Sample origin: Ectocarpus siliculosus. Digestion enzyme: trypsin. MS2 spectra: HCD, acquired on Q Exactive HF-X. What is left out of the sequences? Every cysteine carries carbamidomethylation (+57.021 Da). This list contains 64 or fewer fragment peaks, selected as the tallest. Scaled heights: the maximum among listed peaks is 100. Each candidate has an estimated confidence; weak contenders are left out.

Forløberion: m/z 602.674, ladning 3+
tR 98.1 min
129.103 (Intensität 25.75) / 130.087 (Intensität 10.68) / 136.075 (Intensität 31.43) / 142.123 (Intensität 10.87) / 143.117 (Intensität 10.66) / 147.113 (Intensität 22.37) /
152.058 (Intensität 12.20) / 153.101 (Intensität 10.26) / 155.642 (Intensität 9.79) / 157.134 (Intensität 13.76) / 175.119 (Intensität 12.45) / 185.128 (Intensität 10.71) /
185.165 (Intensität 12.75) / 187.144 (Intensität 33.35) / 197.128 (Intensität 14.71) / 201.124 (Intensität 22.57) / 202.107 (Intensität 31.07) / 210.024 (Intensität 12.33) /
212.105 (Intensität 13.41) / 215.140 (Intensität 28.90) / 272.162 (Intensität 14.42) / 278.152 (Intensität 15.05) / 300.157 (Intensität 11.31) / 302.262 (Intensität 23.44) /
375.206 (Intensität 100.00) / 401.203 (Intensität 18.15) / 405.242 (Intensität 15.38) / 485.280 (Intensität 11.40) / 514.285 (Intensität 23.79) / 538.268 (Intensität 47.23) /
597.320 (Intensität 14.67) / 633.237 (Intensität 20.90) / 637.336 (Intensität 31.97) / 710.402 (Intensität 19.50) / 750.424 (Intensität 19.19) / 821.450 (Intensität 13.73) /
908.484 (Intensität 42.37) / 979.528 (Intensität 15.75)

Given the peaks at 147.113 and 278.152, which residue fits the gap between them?
The interval measures 131.039 and matches methionine (M), residue mass 131.040.

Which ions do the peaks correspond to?
y1 +K 147.11, y2 +M 278.15, y3 +P 375.21, y4 +Y 538.27, y5 +V 637.34, y6 +L 750.42, y7 +A 821.45, y8 +S 908.48, y9 +A 979.53, b2 +IT 215.14, b5 +LAD 514.29, y1-H2O 129.10, y1-NH3 130.09, b2-H2O 197.13, b7-H2O 710.40, a2 187.14, internal-LA-CO 157.13, internal-LA 185.13, internal-TV 201.12, internal-TVA 272.16, internal-LAD 300.16, internal-TLAD 401.20, imm(Y) 136.08

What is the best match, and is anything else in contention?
{"ITLADITVASALVYPMK": 0.99}

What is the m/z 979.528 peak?
For m/z 979.528, the assignment is y9: the last 9 residues (ASALVYPMK), charge 1+.